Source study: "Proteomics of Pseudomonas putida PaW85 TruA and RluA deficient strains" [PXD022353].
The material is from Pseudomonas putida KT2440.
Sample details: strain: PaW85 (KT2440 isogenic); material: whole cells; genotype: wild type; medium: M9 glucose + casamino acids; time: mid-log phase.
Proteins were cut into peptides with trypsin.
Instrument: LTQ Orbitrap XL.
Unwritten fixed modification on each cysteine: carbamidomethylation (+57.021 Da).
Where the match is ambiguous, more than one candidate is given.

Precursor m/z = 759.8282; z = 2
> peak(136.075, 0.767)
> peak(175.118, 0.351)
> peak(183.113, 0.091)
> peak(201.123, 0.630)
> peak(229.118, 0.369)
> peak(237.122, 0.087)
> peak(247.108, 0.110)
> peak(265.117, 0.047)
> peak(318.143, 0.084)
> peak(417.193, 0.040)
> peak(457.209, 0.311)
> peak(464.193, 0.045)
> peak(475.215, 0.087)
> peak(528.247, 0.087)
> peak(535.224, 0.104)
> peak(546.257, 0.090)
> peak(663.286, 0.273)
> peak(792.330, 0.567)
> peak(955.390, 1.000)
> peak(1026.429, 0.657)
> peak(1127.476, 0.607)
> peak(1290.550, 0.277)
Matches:
1. EVYTAYEQACER 99%
Formula: C64H95N17O24S; Calculated monoisotopic mass: 1517.6457 Da; Intensity explained: 91%; Backbone bonds with an ion: 9 of 11; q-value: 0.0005; Species: Pseudomonas putida
Fragment annotation:
136.08 Imm-Y
175.12 y1+
201.12 a2+
229.12 b2+
237.12 internal YT-CO
247.11 internal YT-H2O
265.12 internal YT
464.19 y3+
475.22 b4-H2O+
535.22 y4+
546.26 b5-H2O+
663.29 y5+
792.33 y6+
955.39 y7+
1026.43 y8+
1127.48 y9+
1290.55 y10+